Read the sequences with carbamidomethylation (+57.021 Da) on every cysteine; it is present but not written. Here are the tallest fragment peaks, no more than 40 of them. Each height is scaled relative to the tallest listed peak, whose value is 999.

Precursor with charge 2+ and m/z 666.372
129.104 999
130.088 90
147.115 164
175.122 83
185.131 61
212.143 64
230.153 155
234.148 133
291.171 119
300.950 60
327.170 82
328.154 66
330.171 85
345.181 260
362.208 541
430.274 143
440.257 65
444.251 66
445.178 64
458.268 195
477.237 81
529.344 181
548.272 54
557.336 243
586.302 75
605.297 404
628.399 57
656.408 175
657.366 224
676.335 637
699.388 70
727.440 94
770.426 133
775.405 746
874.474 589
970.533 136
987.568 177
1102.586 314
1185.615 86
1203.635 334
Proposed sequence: KTDIVVAGADAGSK
Probability: 99%
Other possibilities: none found
PTMs: none; Calculated monoisotopic mass: 1330.7092 Da; Explained intensity: 91%; Bond coverage: 13 of 13; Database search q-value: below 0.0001; From protein: DNA ligase (ligA, A0A7Z8D0D8)
Interpreted peaks:
m/z 129.104: y_1-H2O+
m/z 775.405: y_9+
m/z 676.335: y_8+
m/z 874.474: y_10+
m/z 362.208: y_4+
m/z 605.297: y_7+
m/z 1203.635: y_13+
m/z 1102.586: y_12+
m/z 345.181: b_3+
m/z 557.336: b_5+
m/z 657.366: precursor-H2O++
m/z 458.268: b_4+
m/z 529.344: a_5+
m/z 987.568: y_11+
m/z 656.408: b_6+
m/z 147.115: y_1+
m/z 230.153: b_2+
m/z 430.274: a_4+
m/z 970.533: b_10+
m/z 234.148: y_2+
m/z 291.171: y_3+
m/z 727.440: b_7+
m/z 130.088: y_1-NH3+
m/z 330.171: TDI internal
m/z 327.170: b_3-H2O+
m/z 477.237: y_5+
m/z 328.154: b_3-NH3+
m/z 440.257: b_4-H2O+
m/z 212.143: b_2-H2O+
m/z 548.272: y_6+

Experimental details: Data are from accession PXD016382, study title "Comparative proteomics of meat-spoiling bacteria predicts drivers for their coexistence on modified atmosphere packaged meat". The peptides come from proteins digested with trypsin. Data were collected with HCD fragmentation on Q Exactive HF-X.